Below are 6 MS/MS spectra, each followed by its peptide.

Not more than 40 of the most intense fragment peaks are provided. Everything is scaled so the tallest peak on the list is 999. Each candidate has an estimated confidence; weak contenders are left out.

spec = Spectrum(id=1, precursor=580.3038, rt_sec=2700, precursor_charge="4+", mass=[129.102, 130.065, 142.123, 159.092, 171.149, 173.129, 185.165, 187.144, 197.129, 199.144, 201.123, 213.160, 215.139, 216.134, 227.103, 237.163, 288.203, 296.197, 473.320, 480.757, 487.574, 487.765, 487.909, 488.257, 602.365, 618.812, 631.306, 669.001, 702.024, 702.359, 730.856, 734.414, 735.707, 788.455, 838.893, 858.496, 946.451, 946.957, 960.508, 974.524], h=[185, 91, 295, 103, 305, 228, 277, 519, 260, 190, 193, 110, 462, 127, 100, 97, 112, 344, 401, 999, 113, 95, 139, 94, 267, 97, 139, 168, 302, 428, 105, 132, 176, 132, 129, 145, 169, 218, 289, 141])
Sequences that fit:
1. ITVISKTDSHFDWWEGKLR [very high, 99%]
Mods: none
Elemental formula: C107H160N28O30
Source protein: SH3 domain-containing YSC84-like protein 1 (SH3YL1, Q96HL8)
Protein's organism: Homo sapiens
Order not shown by the fragments: S5-K6, T7-D8, S9-H10, F11-D12, G16-K17, L18-R19
Matched peaks: 159.092 -> imm(W); 173.129 -> TV-CO internal; 185.165 -> VI-CO internal; 187.144 -> a2; 197.129 -> b2-H2O; 201.123 -> TV internal; 213.160 -> VI internal; 215.139 -> b2; 216.134 -> SK internal; 237.163 -> y4++; 288.203 -> y2; 296.197 -> b3-H2O; 473.320 -> y4; 487.574 -> y11+++; 487.765 -> y7++; 487.909 -> y11+++ isotope; 602.365 -> y5; 618.812 -> y9++; 631.306 -> y15+++; 669.001 -> y16+++; 702.024 -> y17+++; 702.359 -> y17+++ isotope; 730.856 -> y11++; 735.707 -> y18+++; 838.893 -> y13++; 858.496 -> b8; 946.451 -> y15++; 946.957 -> y15++ isotope; 974.524 -> y7

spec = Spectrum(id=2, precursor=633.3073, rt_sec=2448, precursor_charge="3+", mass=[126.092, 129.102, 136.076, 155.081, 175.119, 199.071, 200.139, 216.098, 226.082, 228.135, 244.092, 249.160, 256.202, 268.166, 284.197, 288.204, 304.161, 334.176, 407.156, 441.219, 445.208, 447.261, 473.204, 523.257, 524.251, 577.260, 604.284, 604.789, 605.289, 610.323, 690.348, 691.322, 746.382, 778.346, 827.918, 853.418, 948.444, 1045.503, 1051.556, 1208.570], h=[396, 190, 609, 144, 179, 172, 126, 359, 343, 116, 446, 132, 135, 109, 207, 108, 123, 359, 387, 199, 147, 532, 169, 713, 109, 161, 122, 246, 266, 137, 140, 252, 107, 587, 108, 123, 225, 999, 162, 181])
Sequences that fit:
1. NEYK[Acetyl]LYPGLSSYHER [high, 95%]
Mods: acetylation on K4
Elemental formula: C86H124N22O27
Source protein: SH3 domain-containing YSC84-like protein 1 (SH3YL1, Q96HL8)
Protein's organism: Homo sapiens
Order not shown by the fragments: N1-E2, G8-L9
Matched peaks: 126.092 -> imm(K(ac)-NH3); 136.076 -> imm(Y); 155.081 -> PG internal; 175.119 -> y1; 216.098 -> a2; 226.082 -> b2-H2O; 244.092 -> b2; 256.202 -> K[Acetyl]L-CO internal; 268.166 -> PGL internal; 284.197 -> K[Acetyl]L internal; 304.161 -> y2; 334.176 -> YK[Acetyl] internal; 407.156 -> b3; 441.219 -> y3; 447.261 -> YK[Acetyl]L internal; 523.257 -> y9++; 577.260 -> b4; 604.284 -> y4; 604.789 -> y10++; 605.289 -> PGLSSY internal; 610.323 -> YK[Acetyl]LY internal; 690.348 -> b5; 691.322 -> y5; 746.382 -> y12++; 778.346 -> y6; 827.918 -> y13++; 853.418 -> b6; 948.444 -> y8; 1045.503 -> y9; 1208.570 -> y10

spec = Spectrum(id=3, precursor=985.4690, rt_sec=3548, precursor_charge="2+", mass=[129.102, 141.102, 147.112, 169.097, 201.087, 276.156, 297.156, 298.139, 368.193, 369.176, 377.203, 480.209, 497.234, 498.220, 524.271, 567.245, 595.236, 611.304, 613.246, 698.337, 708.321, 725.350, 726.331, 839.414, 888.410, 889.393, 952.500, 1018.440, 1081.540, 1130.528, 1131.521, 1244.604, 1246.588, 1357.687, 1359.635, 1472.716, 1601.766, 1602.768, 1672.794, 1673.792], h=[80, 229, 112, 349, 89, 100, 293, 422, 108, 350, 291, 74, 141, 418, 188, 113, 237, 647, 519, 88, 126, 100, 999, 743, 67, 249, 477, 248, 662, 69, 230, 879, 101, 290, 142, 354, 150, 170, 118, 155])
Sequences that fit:
1. PAQ[Deamidated]AEDLYEILDSFTEK [very high, 99%]
Mods: deamidation on Q3
Elemental formula: C88H132N18O33
Source protein: SH3 domain-containing YSC84-like protein 1 (SH3YL1, Q96HL8)
Protein's organism: Homo sapiens
Order not shown by the fragments: P1-A2
Matched peaks: 129.102 -> y1-H2O; 141.102 -> a2; 147.112 -> y1; 169.097 -> b2; 201.087 -> AQ[Deamidated] internal; 276.156 -> y2; 298.139 -> b3; 369.176 -> b4; 377.203 -> y3; 480.209 -> b5-H2O; 498.220 -> b5; 524.271 -> y4; 595.236 -> b6-H2O; 611.304 -> y5; 613.246 -> b6; 698.337 -> a7; 708.321 -> b7-H2O; 726.331 -> b7; 839.414 -> y7; 889.393 -> b8; 952.500 -> y8; 1018.440 -> b9; 1081.540 -> y9; 1131.521 -> b10; 1244.604 -> b11; 1357.687 -> y11; 1359.635 -> b12; 1472.716 -> y12; 1601.766 -> y13; 1602.768 -> y13 isotope; 1672.794 -> y14; 1673.792 -> y14 isotope

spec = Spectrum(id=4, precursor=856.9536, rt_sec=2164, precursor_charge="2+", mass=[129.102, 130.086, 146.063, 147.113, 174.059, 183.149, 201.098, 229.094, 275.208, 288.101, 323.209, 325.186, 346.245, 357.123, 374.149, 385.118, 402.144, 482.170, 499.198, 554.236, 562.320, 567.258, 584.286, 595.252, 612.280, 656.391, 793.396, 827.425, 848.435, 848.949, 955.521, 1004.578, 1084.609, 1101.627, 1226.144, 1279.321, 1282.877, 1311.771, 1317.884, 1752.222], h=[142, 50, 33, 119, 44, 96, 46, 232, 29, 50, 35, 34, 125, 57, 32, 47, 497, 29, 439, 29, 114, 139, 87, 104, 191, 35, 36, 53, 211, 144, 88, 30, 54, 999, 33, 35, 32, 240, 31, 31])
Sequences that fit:
1. [Acetyl]-MNNPIPSNLKSEAKK [very high, 99%]
Mods: acetylation on the N-terminus
Elemental formula: C73H125N21O24S
Source protein: SH3 domain-containing YSC84-like protein 1 (SH3YL1, Q96HL8)
Protein's organism: Homo sapiens
Order not shown by the fragments: S7-K10, S11-E12
Matched peaks: 129.102 -> y1-H2O; 130.086 -> y1-NH3; 146.063 -> a1; 147.113 -> y1; 174.059 -> b1; 201.098 -> NN-CO internal; 229.094 -> NN internal; 275.208 -> y2; 288.101 -> b2; 325.186 -> NPI internal; 346.245 -> y3; 374.149 -> a3; 385.118 -> b3-NH3; 402.144 -> b3; 482.170 -> b4-NH3; 499.198 -> b4; 562.320 -> y5; 584.286 -> a5; 595.252 -> b5-NH3; 612.280 -> b5; 656.391 -> y12++; 848.435 -> p-NH3++; 1004.578 -> y9; 1084.609 -> y10-NH3; 1101.627 -> y10; 1311.771 -> y12

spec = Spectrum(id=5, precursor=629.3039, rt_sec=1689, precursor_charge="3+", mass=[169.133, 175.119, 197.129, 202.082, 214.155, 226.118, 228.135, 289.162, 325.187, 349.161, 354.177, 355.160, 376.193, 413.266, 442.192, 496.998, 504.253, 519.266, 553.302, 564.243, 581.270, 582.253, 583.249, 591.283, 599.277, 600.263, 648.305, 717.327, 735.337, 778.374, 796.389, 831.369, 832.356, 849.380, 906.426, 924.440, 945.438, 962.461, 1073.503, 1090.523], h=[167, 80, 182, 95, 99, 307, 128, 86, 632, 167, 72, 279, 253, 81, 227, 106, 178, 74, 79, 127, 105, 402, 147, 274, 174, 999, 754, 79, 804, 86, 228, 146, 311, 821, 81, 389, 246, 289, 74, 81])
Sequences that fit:
1. PQQ[Deamidated]SSAPVQLNSGSQSNR [high, 95%]
Mods: deamidation on Q3
Elemental formula: C75H124N26O31
Source protein: SH3 domain-containing YSC84-like protein 1 (SH3YL1, Q96HL8)
Protein's organism: Homo sapiens
Order not shown by the fragments: P1-Q2, S5-A6, P7-V8
Matched peaks: 169.133 -> PV-CO internal; 175.119 -> y1; 197.129 -> PV internal; 202.082 -> NS internal; 226.118 -> b2; 228.135 -> VQ internal; 289.162 -> y2; 325.187 -> PVQ internal; 355.160 -> b3; 376.193 -> y3; 442.192 -> b4; 504.253 -> y4; 582.253 -> b6-H2O; 591.283 -> y5; 600.263 -> b6; 648.305 -> y6; 717.327 -> y7-H2O; 735.337 -> y7; 778.374 -> b8-H2O; 796.389 -> b8; 831.369 -> y8-H2O; 832.356 -> y8-NH3; 849.380 -> y8; 906.426 -> b9-H2O; 924.440 -> b9; 945.438 -> y9-NH3; 962.461 -> y9; 1073.503 -> y10-NH3; 1090.523 -> y10

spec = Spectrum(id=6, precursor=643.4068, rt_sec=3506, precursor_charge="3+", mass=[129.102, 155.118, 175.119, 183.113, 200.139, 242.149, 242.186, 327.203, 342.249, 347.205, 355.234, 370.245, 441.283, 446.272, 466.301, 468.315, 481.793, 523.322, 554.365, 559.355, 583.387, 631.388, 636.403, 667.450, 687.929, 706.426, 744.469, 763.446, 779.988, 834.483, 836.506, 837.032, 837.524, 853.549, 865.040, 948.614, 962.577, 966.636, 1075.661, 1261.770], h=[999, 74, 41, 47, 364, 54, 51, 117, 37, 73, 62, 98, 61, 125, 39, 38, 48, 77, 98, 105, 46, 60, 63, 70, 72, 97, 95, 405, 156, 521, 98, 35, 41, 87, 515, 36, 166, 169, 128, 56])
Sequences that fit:
1. AKGLAILSVIKAGFLVTAR [very high, 99%]
Mods: none
Elemental formula: C90H158N24O22
Source protein: SH3 domain-containing YSC84-like protein 1 (SH3YL1, Q96HL8)
Protein's organism: Homo sapiens
Order not shown by the fragments: A1-K2, G3-L4, S8-V9, T17-A18
Matched peaks: 175.119 -> y1; 183.113 -> b2-NH3; 200.139 -> b2; 242.149 -> GLA internal; 242.186 -> IK internal; 342.249 -> a4; 347.205 -> y3; 355.234 -> GLAI internal; 370.245 -> b4; 441.283 -> b5; 446.272 -> y4; 481.793 -> y9++; 554.365 -> b6; 559.355 -> y5; 583.387 -> b12++; 631.388 -> y12++; 667.450 -> b7; 687.929 -> y13++; 706.426 -> y6; 744.469 -> y14++; 763.446 -> y7; 779.988 -> y15++; 834.483 -> y8; 853.549 -> b9; 865.040 -> y17++; 962.577 -> y9; 966.636 -> b10; 1075.661 -> y10; 1261.770 -> y12

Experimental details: Sample origin: Homo sapiens. enzyme=trypsin. Ions fragmented via HCD.